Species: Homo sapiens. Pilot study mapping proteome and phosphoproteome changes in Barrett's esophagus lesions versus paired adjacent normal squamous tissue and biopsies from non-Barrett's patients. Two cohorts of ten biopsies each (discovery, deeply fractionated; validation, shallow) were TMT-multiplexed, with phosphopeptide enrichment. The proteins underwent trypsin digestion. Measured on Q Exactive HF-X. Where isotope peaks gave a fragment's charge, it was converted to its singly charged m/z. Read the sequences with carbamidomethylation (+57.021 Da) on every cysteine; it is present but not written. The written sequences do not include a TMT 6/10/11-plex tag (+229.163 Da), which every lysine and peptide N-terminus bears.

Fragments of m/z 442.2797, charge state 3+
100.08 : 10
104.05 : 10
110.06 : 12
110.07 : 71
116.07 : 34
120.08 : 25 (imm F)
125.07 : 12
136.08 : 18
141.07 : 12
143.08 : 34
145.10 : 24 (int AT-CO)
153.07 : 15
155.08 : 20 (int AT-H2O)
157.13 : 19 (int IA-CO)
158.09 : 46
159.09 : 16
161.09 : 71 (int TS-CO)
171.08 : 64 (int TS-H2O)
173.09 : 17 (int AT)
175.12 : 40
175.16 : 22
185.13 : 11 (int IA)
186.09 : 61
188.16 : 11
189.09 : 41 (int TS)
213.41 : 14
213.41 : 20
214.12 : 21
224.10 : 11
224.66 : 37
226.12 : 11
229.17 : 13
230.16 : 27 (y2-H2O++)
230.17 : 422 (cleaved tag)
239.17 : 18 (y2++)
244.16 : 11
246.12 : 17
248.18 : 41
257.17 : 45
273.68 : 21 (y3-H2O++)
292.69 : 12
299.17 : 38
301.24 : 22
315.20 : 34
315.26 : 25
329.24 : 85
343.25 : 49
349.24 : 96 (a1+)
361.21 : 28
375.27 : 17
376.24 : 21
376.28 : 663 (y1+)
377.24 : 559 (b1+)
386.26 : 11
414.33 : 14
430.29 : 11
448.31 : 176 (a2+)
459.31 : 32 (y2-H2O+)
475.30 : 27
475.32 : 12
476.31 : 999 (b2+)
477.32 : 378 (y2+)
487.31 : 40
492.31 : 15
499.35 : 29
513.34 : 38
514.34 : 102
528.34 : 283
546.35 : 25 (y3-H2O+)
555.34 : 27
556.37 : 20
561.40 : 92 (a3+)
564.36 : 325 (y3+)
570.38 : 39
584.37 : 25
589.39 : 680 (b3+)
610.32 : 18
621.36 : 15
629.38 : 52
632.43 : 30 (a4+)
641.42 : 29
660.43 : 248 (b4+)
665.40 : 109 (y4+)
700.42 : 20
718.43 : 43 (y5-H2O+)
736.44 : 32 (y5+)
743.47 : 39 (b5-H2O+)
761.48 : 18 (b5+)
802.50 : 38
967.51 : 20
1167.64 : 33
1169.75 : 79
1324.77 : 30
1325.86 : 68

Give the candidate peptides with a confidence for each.
FVIATSTK
Confidence: 0.99
Close rivals: none close

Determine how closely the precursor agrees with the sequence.
Taking 442.2795 as the calculated m/z, the error equals +0.4 ppm.

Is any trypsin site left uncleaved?
No missed sites.

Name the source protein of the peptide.
Large ribosomal subunit protein eL6 (RPL6, Q02878), residues 193 to 200.

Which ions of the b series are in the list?
b1, b2, b3, b4 and b5.